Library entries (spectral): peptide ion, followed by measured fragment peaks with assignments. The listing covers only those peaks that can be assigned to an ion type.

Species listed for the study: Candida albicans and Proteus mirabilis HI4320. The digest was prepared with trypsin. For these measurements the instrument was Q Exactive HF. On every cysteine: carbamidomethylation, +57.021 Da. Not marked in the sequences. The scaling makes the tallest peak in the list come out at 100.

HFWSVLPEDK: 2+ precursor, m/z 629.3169
120.081 32 immonium F
129.102 32 y1-H2O+
130.086 21 y1-NH3+
147.113 24 y1+
159.091 14 immonium W
183.150 25 int(LP-CO)
199.108 14 int(PE-CO)
211.143 11 int(LP)
227.103 18 int(PE)
257.139 82 a2+
262.140 59 y2+
285.135 78 b2+
342.129 28 int(PED)
373.176 15 y3-H2O+
391.183 10 y3+
453.205 15 b3-H2O+
470.224 9 y4-H2O+
471.217 9 b3+
488.235 100 y4+
540.234 9 b4-H2O+
558.248 8 b4+
601.323 12 y5+
639.302 11 b5-H2O+
Assignment confidence: 0.99